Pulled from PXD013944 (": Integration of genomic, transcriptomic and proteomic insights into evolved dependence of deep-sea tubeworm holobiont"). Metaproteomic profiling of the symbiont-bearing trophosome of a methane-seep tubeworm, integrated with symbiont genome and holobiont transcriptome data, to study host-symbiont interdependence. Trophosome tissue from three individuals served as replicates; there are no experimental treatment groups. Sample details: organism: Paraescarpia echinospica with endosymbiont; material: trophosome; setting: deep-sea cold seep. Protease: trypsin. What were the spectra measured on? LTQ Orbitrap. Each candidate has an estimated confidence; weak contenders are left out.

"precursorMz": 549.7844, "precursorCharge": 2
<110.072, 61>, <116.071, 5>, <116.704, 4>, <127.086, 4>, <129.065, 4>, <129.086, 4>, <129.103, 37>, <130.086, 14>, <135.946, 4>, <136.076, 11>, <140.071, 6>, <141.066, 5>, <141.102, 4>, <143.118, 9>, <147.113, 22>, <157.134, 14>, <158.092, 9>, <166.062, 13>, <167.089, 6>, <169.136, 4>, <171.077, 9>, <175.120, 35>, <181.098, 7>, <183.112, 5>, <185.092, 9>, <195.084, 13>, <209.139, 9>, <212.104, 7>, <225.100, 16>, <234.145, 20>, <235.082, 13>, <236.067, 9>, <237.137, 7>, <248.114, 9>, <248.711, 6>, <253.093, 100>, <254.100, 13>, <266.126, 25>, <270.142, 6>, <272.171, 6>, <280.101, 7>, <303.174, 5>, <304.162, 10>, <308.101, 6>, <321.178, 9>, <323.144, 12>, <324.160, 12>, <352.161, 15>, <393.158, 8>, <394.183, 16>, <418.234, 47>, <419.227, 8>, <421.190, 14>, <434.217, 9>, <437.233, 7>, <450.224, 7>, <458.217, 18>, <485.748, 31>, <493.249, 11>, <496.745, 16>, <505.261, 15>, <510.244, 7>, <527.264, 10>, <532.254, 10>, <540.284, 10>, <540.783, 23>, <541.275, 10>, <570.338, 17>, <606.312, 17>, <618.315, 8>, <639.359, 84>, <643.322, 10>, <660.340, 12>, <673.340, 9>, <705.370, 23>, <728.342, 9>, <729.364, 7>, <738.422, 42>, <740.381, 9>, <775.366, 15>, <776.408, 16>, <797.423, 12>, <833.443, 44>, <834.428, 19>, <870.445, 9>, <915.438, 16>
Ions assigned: y1 147.113, y2 234.145, y3 321.178, y4 418.234, y5 505.261, y6 606.312, y7 705.370, y8 776.408, y9 833.443, y10++ 485.748, b2 129.065, b3 266.126, b4 323.144, b5 394.183, b6 493.249, y1-H2O 129.103, y1-NH3 130.086, b3-H2O 248.114, parent-H2O++ 540.783, parent-NH3++ 541.275, Imm-H 110.072
Peptide candidates:
#1 AGHGAVTSPSSK (firm)
Precursor error: +7.0 ppm; Share of listed intensity explained: 36%; Bond coverage: 10 of 11